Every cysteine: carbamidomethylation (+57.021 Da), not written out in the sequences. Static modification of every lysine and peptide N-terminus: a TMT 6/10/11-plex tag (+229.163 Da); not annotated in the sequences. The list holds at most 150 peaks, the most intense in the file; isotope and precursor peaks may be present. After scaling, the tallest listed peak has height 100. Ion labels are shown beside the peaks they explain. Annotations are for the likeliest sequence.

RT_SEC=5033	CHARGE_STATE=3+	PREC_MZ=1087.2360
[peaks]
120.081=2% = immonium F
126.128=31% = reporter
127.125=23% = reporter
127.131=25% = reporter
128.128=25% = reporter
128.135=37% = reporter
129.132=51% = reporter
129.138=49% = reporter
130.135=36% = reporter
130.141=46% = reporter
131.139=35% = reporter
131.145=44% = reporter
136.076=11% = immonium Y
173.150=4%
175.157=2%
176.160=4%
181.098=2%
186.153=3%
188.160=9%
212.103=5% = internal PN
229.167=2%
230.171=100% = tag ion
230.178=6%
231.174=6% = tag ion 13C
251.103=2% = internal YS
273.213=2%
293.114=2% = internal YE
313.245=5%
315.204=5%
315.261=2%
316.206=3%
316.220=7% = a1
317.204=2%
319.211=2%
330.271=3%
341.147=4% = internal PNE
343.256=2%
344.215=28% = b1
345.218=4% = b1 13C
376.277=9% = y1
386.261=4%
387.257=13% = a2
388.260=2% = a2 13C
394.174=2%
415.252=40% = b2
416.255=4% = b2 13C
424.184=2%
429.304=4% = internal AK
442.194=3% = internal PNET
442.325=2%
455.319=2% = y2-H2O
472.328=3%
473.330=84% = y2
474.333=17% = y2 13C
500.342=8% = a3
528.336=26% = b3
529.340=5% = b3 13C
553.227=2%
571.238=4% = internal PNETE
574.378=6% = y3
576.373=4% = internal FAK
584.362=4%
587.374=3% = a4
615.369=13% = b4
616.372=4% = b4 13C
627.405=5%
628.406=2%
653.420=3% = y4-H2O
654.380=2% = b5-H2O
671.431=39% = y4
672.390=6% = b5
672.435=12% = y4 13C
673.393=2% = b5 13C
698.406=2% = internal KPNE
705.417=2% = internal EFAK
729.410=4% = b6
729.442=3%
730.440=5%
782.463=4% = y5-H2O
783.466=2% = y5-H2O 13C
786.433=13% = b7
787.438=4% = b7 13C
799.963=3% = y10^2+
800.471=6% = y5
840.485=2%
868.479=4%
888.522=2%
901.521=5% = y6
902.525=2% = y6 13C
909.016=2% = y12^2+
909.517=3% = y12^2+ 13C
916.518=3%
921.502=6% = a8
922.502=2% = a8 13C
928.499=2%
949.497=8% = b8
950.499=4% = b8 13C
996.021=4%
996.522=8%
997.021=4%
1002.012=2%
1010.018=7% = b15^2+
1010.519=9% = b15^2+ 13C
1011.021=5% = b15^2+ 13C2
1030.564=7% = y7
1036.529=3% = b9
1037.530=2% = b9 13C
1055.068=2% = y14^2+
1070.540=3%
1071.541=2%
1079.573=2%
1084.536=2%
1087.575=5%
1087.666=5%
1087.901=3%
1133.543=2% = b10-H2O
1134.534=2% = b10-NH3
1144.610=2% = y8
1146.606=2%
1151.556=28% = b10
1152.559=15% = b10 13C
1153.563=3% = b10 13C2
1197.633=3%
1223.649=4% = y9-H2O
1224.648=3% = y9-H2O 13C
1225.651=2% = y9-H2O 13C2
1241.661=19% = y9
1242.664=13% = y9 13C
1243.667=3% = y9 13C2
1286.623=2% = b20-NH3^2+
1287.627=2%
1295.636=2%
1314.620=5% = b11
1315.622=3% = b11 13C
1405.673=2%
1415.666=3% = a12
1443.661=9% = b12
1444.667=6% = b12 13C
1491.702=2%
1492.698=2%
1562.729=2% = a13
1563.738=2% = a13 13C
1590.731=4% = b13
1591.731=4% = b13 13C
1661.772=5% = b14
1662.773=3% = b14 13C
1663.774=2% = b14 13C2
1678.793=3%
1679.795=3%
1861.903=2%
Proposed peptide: NALSGGGYSDYEFAKPNETEPTPK, 99%
Mass error: +6.4 ppm
Share of listed intensity explained: 87%
Cleavages seen: 23 of 23
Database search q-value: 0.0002
Source protein: Methyl-accepting chemotaxis sensory transducer with Cache sensor (Dhaf_0079, B8FY43)
Residues: 142-165
Residues whose order the peaks leave open: none

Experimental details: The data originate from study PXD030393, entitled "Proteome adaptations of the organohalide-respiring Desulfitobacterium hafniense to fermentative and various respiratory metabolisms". Origin (species): Desulfitobacterium hafniense DCB-2. Proteins were digested with trypsin. These are HCD spectra acquired on Orbitrap Fusion Lumos.